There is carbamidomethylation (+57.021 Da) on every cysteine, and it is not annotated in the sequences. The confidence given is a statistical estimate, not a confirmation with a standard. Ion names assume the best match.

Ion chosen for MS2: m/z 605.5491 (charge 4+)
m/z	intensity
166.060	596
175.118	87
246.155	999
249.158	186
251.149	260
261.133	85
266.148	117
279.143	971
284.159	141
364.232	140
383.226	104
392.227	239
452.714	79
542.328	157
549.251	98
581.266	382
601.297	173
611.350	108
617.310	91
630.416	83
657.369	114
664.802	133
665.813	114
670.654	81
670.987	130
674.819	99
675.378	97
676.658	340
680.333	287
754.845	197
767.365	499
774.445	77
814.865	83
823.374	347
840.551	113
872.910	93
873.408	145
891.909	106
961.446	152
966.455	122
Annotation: 246.16 = y(2), 279.14 = b(2), 166.06 = b(1), 767.37 = y(7), 581.27 = y(5), 823.37 = y(14)++, 676.66 = y(18)+++, 680.33 = y(6), 251.15 = a(2), 392.23 = b(3), 754.85 = y(13)++, 601.30 = prec-NH3++++, 961.45 = y(9), 873.41 = y(15)++ M+1, 284.16 = int. PSV, 364.23 = a(3), 664.80 = y(12)-NH3++, 266.15 = int. PSV-H2O, 657.37 = b(6)-H2O, 383.23 = int. PSVV, 549.25 = y(14)+++, 675.38 = b(6), 872.91 = y(15)++, 175.12 = y(1), 261.13 = b(2)-H2O, 814.87 = y(14)-NH3++, 452.71 = y(8)++, 774.45 = b(7)
Proposed sequence: [Formyl]-HLLPSVVHYQQQGHSVGYDAR, probability 75% / HLLPS[Formyl]VVHYQQQGHSVGYDAR, probability 5%
Too few site-determining ions to place the modification firmly.

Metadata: Enzyme used for proteolysis: trypsin. Spectra were recorded on Orbitrap Fusion Lumos using HCD fragmentation.